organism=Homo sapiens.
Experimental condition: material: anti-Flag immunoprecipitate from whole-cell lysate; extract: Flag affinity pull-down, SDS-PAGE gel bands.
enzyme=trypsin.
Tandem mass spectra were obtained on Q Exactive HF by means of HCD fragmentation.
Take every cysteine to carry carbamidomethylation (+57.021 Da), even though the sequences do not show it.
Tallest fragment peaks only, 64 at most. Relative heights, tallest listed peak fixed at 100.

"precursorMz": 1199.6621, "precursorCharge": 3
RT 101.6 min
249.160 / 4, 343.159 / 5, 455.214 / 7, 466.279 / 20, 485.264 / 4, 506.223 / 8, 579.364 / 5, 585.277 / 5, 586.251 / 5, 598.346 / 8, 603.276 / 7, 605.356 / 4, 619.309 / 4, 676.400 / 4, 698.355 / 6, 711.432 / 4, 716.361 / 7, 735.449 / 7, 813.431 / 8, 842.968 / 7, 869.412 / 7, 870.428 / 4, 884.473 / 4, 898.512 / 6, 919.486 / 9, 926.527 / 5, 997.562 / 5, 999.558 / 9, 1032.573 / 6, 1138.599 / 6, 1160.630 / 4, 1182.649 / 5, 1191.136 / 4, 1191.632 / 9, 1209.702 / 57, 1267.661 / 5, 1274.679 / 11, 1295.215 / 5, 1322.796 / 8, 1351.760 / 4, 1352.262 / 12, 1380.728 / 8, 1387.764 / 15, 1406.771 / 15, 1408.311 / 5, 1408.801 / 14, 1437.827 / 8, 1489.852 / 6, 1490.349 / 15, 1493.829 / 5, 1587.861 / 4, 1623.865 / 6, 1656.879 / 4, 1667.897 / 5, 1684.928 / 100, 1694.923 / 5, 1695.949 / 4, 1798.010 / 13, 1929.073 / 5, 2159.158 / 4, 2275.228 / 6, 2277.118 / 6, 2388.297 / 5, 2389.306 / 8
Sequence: YLNDLYILELRPGSGVVAWDIPITYGVLPPPR (0.99)
Chemical formula: C171H262N40O45 | Calculated monoisotopic mass: 3595.9443 Da | Precursor error: +5.6 ppm | Backbone bonds with an ion: 16 of 31 | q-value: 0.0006 | Source protein: Host cell factor 1 (HCFC1, P51610) | Organism: Homo sapiens | Order not shown by the fragments: Y1-D4, E9-R11, P12-V17, P22-I23, G26-V27, P29-R32
Fragment annotation: y4 at 466.279, y5 at 579.364, y7 at 735.449, y8 at 898.512, y9 at 999.558, y11 at 1209.702, y11++ at 605.356, y12 at 1322.796, y13 at 1437.827, y14 at 1623.865, y15 at 1694.923, y24++ at 1295.215, y25++ at 1351.760, y26++ at 1408.311, y27++ at 1489.852, b4 at 506.223, b5 at 619.309, b11 at 1406.771, b21 at 2388.297, a2 at 249.160, y25++ isotope at 1352.262, y26++ isotope at 1408.801, y27++ isotope at 1490.349, b21 isotope at 2389.306